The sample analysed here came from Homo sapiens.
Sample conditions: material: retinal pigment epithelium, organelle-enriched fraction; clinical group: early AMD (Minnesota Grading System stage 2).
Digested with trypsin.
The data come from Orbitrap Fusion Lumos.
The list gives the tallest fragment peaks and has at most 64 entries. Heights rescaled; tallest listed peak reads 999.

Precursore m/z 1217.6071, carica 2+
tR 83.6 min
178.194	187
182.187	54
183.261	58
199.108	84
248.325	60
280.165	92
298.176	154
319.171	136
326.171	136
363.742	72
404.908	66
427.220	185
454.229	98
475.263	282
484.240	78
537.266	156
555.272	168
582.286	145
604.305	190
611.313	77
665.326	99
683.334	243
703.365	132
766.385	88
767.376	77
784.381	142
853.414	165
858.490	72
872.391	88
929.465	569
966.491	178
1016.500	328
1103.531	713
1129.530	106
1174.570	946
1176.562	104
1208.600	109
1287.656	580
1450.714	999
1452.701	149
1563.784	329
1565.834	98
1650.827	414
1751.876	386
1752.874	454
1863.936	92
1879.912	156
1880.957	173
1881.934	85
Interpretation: TPVEGAQTSIYLASSPEVEGVSGR
Conf.: near certain
PTMs: none
Calculated mass: 2433.2023 Da
Error: -1.1 ppm
Bonds covered: 18 of 23
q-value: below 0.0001
Source protein: Retinol dehydrogenase 14 (RDH14, Q9HBH5)
Location: 278-301
Precursor neutral mass: 2433.200 Da
Ions assigned: 199.108 = b2; 280.165 = b3-H2O; 298.176 = b3; 319.171 = y3; 326.171 = int PVE; 427.220 = b4; 454.229 = int PVEGA; 475.263 = y5; 484.240 = b5; 537.266 = b6-H2O; 555.272 = b6; 582.286 = int PVEGAQ; 604.305 = y6; 665.326 = b7-H2O; 683.334 = b7; 703.365 = y7; 784.381 = b8; 929.465 = y9; 966.491 = b10-H2O; 1016.500 = y10; 1103.531 = y11; 1174.570 = y12; 1208.600 = parent-H2O 2+; 1287.656 = y13; 1450.714 = y14; 1563.784 = y15; 1650.827 = y16; 1751.876 = y17; 1752.874 = y17 M+1